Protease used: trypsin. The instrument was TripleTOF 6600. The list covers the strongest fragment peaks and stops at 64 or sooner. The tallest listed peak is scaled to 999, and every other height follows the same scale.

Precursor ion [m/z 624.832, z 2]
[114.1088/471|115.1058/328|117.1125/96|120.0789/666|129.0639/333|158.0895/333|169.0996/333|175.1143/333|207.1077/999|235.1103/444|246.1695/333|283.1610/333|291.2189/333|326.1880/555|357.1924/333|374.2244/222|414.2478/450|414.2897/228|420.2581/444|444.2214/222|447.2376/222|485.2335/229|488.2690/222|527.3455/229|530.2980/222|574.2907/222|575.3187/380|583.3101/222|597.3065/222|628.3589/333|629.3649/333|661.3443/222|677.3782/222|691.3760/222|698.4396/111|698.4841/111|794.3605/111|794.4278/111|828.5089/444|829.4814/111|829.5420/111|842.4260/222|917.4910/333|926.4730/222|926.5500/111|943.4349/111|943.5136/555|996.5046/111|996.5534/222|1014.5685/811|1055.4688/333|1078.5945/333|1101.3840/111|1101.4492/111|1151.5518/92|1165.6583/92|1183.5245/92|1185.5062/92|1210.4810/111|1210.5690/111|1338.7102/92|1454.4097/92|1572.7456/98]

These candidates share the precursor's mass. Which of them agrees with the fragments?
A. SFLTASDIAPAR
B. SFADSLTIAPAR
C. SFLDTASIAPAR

Option: B; peptide: SFADSLTIAPAR.

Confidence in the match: 99%
Fragment assignments: 175.1143 [y1] | 414.2478 [y4] | 527.3455 [y5] | 628.3589 [y6] | 828.5089 [y8] | 943.5136 [y9] | 1014.5685 [y10] | 235.1103 [b2] | 158.0895 [y1-NH3] | 326.1880 [y3-NH3] | 926.4730 [y9-NH3] | 996.5534 [y10-H2O] | 207.1077 [a2] | 120.0789 [immonium F]